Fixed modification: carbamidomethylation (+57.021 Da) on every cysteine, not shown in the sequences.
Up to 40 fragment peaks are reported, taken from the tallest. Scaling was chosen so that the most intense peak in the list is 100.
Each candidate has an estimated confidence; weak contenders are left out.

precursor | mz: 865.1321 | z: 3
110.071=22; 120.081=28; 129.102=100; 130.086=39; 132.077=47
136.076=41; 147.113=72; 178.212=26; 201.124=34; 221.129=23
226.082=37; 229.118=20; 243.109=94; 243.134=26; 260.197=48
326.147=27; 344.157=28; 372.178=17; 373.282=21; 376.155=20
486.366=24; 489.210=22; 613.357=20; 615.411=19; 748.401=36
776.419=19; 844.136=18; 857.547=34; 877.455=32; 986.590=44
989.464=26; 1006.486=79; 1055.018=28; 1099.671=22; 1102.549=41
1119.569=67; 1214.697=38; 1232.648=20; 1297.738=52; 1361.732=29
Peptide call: NQTYKIEEIIM[+15.9949]DLENKEILIK
Match probability: 99%
Alternatives: none close
Elemental formula: C115H193N27O38S
Theoretical neutral mass: 2592.3721 Da
Explained intensity: 82%
Backbone bonds with an ion: 15 of 20
Neutral mass: 2592.374 Da
Residues whose order the peaks leave open: N1-Q2, Y4-I6, N15-K16
Peak identities: 147.113: y1+ | 260.197: y2+ | 373.282: y3+ | 486.366: y4+ | 615.411: y5+ | 857.547: y7+ | 986.590: y8+ | 1099.671: y9+ | 1214.697: y10+ | 1361.732: y11+ | 243.109: b2+ | 344.157: b3+ | 748.401: b6+ | 1006.486: b8+ | 1119.569: b9+ | 1232.648: b10+ | 129.102: y1-H2O+ | 130.086: y1-NH3+ | 1297.738: y11-CH4SO+ | 226.082: b2-NH3+ | 326.147: b3-H2O+ | 489.210: b4-H2O+ | 989.464: b8-NH3+ | 1102.549: b9-NH3+ | 201.124: internal DL-CO | 229.118: internal DL | 243.134: internal IE | 372.178: internal IEE | 376.155: internal IM[+15.9949]D | 136.076: immonium Y

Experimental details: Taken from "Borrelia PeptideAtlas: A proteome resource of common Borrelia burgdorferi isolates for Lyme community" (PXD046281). Sample species: Borreliella burgdorferi. The sample: run type: fraction series; strain: B31-5A4; extract: total proteome, high pH reversed-phase fractionation; fraction: fraction 5.